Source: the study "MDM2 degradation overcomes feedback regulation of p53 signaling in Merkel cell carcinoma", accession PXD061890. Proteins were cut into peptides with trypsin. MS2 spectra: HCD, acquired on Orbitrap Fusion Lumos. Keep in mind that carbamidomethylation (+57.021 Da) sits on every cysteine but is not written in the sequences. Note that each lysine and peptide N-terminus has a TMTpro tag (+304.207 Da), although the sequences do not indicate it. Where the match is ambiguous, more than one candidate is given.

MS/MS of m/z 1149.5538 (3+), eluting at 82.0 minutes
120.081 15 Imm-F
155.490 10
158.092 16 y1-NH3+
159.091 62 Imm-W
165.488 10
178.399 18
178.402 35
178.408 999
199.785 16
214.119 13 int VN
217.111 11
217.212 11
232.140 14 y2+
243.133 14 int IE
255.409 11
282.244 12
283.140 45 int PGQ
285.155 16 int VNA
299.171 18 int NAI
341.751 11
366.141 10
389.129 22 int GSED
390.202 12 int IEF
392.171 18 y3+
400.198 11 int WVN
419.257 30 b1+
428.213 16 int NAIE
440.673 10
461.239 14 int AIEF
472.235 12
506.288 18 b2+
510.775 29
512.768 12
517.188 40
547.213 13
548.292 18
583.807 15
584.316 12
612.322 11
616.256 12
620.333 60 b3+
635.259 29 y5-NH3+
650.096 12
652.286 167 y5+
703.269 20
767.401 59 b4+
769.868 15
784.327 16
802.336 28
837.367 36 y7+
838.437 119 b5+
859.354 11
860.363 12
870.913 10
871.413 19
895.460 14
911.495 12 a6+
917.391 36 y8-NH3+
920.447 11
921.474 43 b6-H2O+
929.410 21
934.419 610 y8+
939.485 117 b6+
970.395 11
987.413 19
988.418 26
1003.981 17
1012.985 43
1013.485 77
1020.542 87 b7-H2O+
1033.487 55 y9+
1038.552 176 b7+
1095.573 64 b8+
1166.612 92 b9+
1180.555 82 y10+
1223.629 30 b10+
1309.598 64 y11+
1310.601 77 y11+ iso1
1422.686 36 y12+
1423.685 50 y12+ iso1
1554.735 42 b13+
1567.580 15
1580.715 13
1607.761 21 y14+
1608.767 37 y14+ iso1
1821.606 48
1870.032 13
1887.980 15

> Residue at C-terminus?
Arginine, written R.

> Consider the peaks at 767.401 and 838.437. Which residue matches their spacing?
For a gap of 71.036, the match is alanine (A), with residue mass 71.037.

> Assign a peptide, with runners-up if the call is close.
NSNFATVGAGSEDWVNAIEFVPGQPYCGR
Chance of being right: 99%
Lower-ranked matches: none close

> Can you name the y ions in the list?
y2, y3, y5, y7, y8, y9, y10, y11, y12 and y14.

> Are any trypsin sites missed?
No site was missed.